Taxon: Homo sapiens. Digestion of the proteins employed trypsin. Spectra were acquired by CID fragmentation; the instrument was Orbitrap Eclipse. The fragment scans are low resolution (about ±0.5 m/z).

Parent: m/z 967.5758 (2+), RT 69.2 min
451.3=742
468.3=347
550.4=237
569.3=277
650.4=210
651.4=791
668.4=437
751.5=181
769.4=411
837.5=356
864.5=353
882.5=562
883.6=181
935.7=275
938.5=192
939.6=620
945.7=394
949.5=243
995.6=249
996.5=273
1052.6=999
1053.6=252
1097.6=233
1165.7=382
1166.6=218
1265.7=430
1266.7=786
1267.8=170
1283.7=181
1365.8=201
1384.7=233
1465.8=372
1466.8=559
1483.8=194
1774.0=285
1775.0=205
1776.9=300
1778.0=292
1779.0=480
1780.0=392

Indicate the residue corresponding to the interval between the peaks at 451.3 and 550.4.
The peaks are 99.1 apart, matching valine (V) with residue mass 99.1.

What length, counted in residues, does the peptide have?
Number of residues: 13.

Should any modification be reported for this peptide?
Yes. Reportable: a TMTpro tag on the N-terminus and a TMTpro tag on K13.

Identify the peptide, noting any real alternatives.
1. (+304.21)-YTVTLGGTSVTVK(+304.21) - 0.99

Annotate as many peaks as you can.
451.3 y1, 468.3 b1, 550.4 y2, 569.3 b2, 650.4 b3-H2O, 651.4 y3, 668.4 b3, 751.5 b4-H2O, 769.4 b4, 837.5 y5, 864.5 b5-H2O, 882.5 b5, 883.6 b5 isotope, 938.5 y6, 939.6 b6, 995.6 y7, 996.5 b7, 1052.6 y8, 1053.6 y8 isotope, 1097.6 b8, 1165.7 y9, 1265.7 b10-H2O, 1266.7 y10, 1267.8 y10 isotope, 1283.7 b10, 1365.8 y11, 1384.7 b11, 1465.8 b12-H2O, 1466.8 y12, 1483.8 b12

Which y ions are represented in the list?
y1, y2, y3, y5, y6, y7, y8, y9, y10, y11 and y12.

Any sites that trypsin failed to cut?
None were missed.